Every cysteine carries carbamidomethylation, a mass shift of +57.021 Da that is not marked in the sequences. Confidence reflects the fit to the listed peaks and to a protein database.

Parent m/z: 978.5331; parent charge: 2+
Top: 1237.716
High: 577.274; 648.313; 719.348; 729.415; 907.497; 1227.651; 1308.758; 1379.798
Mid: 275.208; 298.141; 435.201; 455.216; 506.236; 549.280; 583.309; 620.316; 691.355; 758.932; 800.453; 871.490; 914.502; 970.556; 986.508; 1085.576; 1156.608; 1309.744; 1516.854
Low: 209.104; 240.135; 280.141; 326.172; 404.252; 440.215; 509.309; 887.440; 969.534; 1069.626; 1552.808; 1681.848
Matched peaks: int(HA) at 209.104, b3 at 240.135, y2 at 275.208, int(HAA) at 280.141, int(PAE) at 298.141, int(PVE) at 326.172, y3 at 404.252, int(PAEH) at 435.201, b5 at 440.215, int(PVEE) at 455.216, int(PAEHA) at 506.236, int(PAVVAA) at 509.309, a6 at 549.280, b6 at 577.274, int(PVEEK) at 583.309, a7 at 620.316, b7 at 648.313, a8 at 691.355, b8 at 719.348, y6 at 729.415, y15^2 at 758.932, y7 at 800.453, y8 at 871.490, b10 at 887.440, y18^2 at 907.497, parent-H2O^2 at 969.534, y9 at 970.556, b11 at 986.508, y10 at 1069.626, b12 at 1085.576, b13 at 1156.608, b14 at 1227.651, y12 at 1237.716, y13 at 1308.758, y14 at 1379.798, y15 at 1516.854, b17 at 1552.808, b18 at 1681.848
Peptide: AAPAEHAAPAVVAAPVEEKK, confident, 99%
PTMs: none
Mass error: +2.1 ppm
Share of listed intensity explained: 97%
Backbone bonds with an ion: 13 of 19
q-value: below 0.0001
Taxon: Sordaria macrospora

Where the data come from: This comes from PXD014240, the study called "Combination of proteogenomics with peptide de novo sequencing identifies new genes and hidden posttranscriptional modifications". Organism(s): Sordaria macrospora. Experimental condition: strain: R19027 (wild type); genotype: wild type; genome: PRJNA391581; material: mycelium; time: 7 days; medium: BMM liquid medium; method: trypsin digestion, pH 8. Digestion was done with trypsin.